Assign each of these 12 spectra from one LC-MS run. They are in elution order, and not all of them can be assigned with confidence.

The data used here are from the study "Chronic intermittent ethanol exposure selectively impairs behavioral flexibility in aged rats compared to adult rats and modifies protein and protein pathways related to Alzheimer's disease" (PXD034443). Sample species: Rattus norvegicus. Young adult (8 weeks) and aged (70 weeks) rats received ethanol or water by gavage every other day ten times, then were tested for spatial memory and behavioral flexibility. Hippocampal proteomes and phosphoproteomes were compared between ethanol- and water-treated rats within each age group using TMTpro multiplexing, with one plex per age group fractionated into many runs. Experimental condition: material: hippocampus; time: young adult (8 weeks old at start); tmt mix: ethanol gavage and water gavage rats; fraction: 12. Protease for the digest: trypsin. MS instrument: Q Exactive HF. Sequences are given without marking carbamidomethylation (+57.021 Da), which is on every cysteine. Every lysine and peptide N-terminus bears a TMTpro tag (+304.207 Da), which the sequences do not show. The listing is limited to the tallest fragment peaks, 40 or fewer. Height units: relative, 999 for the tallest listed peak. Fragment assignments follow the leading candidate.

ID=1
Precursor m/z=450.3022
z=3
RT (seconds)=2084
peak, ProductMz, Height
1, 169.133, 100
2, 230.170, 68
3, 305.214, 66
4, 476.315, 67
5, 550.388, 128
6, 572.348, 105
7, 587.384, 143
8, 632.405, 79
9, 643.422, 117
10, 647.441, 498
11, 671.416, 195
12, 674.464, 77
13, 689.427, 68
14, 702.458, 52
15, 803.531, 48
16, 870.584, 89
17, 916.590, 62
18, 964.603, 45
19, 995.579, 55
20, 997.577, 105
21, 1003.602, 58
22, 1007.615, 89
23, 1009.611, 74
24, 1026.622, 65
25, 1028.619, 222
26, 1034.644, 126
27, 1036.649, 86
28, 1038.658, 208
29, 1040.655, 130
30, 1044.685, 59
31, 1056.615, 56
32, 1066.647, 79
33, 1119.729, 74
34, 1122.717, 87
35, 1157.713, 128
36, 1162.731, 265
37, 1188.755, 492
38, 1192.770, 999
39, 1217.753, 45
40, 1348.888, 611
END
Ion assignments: none made
Best match: not identified

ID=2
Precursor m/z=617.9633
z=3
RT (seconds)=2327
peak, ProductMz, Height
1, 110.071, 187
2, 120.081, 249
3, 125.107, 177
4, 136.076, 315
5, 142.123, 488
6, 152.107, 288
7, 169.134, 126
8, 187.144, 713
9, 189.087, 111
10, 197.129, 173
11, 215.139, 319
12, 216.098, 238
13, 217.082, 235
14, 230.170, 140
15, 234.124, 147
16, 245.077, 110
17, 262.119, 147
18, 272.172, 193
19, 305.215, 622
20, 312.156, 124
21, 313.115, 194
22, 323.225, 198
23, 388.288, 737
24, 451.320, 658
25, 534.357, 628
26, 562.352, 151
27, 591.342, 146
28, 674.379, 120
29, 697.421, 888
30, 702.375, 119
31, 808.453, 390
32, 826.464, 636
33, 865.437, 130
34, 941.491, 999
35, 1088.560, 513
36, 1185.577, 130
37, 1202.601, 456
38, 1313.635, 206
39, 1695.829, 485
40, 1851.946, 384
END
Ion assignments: none made
Best match: unassigned

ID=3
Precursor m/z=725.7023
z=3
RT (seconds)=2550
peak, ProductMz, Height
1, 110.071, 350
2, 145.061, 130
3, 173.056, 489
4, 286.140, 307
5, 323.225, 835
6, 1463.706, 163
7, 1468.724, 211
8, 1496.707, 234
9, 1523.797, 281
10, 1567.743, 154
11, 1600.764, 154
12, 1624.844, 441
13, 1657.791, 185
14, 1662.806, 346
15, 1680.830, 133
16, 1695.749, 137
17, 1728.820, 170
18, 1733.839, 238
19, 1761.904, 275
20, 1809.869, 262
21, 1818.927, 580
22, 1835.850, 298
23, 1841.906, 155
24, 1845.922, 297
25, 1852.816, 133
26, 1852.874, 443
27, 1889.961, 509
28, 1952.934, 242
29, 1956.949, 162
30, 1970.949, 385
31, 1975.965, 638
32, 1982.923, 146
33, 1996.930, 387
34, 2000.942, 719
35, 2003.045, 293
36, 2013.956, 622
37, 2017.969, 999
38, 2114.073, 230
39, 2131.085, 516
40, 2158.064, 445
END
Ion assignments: none made
Best match: unknown

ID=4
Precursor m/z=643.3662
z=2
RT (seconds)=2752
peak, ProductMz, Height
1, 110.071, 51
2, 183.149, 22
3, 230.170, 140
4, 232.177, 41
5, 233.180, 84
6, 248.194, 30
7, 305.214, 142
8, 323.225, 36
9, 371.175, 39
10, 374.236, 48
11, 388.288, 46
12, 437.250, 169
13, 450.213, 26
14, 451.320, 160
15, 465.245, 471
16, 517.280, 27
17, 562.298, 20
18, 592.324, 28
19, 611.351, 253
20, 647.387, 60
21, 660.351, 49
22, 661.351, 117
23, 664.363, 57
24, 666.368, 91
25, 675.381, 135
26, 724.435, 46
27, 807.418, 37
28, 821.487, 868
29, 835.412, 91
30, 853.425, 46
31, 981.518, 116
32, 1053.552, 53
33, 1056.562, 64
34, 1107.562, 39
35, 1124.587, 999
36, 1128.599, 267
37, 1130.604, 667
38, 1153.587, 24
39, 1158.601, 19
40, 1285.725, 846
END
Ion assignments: y5 (611.351); y6 +L (724.435); y7 +P (821.487); b1 +C (465.245); b2 +P (562.298); b3 +L (675.381); a1 (437.250); a3 (647.387); precursor (1285.725); cleaved tag (305.214)
Best match: CPLLPPER - 30% or another sequence or form - 70%

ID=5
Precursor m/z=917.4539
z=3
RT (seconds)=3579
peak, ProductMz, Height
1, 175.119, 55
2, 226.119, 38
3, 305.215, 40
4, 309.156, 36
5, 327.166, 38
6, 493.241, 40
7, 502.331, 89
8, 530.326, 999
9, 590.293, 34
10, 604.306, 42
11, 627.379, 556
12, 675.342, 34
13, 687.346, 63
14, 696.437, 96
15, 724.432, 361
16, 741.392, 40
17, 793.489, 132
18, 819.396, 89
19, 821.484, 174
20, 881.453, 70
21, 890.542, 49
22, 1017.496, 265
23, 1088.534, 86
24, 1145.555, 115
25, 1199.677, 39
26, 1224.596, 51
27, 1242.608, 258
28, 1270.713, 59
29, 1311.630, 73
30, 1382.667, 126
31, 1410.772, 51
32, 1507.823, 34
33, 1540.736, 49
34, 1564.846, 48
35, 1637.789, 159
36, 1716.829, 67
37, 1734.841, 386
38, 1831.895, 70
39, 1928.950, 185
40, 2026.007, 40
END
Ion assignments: none made
Best match: no confident match

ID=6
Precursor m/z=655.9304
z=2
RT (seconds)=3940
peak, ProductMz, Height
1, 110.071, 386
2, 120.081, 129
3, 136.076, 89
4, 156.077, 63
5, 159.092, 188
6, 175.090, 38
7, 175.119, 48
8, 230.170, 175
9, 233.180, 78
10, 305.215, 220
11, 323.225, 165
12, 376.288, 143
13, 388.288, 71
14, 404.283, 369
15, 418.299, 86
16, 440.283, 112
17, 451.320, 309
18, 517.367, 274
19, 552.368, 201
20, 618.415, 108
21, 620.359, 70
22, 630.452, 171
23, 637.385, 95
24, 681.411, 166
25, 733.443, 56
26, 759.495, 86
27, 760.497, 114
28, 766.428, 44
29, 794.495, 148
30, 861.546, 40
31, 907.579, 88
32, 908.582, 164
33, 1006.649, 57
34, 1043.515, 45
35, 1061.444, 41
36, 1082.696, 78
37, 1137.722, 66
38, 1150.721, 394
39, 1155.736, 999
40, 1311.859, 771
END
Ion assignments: none made
Best match: not identified

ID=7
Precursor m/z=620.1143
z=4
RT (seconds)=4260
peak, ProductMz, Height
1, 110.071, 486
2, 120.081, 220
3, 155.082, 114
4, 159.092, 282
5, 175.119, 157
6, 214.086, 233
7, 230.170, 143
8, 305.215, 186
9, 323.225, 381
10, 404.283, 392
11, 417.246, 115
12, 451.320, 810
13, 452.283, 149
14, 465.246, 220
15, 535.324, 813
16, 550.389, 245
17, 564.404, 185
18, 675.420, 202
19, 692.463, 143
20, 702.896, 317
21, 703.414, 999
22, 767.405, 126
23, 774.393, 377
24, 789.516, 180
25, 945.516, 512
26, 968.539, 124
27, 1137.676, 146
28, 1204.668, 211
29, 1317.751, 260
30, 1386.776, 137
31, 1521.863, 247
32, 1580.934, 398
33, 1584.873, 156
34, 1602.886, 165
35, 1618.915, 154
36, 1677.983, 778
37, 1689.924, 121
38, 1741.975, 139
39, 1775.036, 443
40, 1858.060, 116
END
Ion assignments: none made
Best match: not identified

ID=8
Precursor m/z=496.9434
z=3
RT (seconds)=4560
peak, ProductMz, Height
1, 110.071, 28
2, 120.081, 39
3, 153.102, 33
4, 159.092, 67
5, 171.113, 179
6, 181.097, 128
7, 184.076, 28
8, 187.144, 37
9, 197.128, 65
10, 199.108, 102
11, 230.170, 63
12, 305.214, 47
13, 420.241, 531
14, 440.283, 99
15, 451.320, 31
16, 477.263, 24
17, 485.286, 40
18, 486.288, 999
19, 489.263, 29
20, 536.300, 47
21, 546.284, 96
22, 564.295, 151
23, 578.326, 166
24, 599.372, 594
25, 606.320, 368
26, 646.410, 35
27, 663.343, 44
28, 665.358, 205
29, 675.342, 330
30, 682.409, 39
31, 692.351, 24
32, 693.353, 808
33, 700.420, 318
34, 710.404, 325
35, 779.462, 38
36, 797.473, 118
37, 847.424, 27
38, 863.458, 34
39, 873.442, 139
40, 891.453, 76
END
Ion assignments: none made
Best match: unassigned

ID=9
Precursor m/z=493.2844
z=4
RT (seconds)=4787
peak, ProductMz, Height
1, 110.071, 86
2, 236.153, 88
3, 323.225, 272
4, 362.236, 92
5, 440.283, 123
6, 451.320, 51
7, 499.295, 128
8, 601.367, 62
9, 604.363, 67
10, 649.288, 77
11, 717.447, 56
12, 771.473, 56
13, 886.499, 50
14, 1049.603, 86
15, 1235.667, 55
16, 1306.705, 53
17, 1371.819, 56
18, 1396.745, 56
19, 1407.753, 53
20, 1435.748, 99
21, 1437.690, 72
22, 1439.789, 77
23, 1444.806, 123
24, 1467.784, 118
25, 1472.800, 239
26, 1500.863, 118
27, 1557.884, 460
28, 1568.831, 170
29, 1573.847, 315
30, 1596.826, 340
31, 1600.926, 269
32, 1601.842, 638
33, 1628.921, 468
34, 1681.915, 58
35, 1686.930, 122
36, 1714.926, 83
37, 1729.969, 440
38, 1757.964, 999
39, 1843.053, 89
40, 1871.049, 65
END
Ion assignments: none made
Best match: none found

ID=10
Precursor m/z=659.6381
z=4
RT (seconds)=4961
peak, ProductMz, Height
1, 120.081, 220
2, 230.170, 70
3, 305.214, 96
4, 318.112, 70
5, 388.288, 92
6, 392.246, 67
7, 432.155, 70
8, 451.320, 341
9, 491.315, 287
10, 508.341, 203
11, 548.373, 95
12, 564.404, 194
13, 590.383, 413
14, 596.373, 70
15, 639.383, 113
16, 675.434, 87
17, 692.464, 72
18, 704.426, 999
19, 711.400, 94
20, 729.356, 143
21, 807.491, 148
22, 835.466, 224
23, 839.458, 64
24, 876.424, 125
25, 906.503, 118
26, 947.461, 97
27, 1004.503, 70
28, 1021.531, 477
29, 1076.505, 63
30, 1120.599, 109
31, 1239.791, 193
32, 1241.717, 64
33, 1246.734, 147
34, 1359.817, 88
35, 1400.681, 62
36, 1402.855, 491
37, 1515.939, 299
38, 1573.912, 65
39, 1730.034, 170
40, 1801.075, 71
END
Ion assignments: y1 +K (451.320); y2 +L (564.404); y3 +Q (692.464); y4 +D (807.491); y5 +K (1239.791); y6 +Y (1402.855); y7 +I (1515.939); y9 +DV (1730.034); y10 +A (1801.075); b1 +S (392.246); b2 +V (491.315); b3 +V (590.383); b4 +N (704.426); b5 +M (835.466); b6 +A (906.503); b7 +D (1021.531); b8 +V (1120.599); y3-NH3 (675.434); b7-NH3 (1004.503); internal MAD (318.112); internal NMAD (432.155); internal YK (596.373); internal YKD (711.400); internal YKDQ (839.458); cleaved tag (305.214)
Best match: SVVNMADVIYKDQLK - 99%
Bond coverage: 14 of 14

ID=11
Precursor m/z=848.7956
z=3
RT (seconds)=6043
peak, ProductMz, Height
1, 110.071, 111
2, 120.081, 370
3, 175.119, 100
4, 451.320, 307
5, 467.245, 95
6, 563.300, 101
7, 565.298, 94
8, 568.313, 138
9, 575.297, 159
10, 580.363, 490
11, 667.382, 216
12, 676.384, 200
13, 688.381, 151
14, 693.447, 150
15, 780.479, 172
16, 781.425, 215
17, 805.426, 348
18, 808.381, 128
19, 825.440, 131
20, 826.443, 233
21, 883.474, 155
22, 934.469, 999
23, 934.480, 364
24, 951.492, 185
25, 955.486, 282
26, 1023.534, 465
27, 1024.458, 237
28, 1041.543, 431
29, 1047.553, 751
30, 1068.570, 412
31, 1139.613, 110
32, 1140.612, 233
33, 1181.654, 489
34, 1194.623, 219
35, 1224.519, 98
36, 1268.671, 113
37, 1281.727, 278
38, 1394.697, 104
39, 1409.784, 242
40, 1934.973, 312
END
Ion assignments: none made
Best match: no reliable match

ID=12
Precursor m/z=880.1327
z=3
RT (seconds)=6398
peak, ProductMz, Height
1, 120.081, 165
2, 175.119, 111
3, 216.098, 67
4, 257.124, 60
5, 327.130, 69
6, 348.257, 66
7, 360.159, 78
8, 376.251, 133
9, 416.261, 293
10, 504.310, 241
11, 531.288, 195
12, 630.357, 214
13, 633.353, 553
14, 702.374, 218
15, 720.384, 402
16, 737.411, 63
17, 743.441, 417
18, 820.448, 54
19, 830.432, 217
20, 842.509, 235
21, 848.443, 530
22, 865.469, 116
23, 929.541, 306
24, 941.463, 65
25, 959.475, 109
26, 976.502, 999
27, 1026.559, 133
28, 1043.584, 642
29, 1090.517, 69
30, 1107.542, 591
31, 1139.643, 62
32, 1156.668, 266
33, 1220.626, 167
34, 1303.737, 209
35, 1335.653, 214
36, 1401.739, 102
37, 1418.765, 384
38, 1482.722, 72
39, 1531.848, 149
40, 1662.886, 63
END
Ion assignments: y1 +R (175.119); y3 +LQ (416.261); y4 +D (531.288); y5 +V (630.357); y6 +I (743.441); y7 +V (842.509); y8 +S (929.541); y9 +N (1043.584); y10 +L (1156.668); y11 +F (1303.737); y12 +D (1418.765); y13 +I (1531.848); y14 +M (1662.886); b1 +A (376.251); b2 +Q (504.310); b3 +E (633.353); b4 +S (720.384); b5 +Q (848.443); b6 +Q (976.502); b7 +M (1107.542); b8 +I (1220.626); b9 +D (1335.653); b10 +F (1482.722); y9-NH3 (1026.559); y10-NH3 (1139.643); y12-NH3 (1401.739); b4-H2O (702.374); b5-H2O (830.432); b6-NH3 (959.475); b7-NH3 (1090.517); a1 (348.257); a5 (820.448); internal SQ (216.098); internal QQ (257.124); internal MID (360.159); imm(F) (120.081)
Best match: AQESQQMIDFLNSVIVDLQR - 99%
Bond coverage: 18 of 19
From protein: CAP-Gly domain-containing linker protein 1 (Clip1, Q9JK25)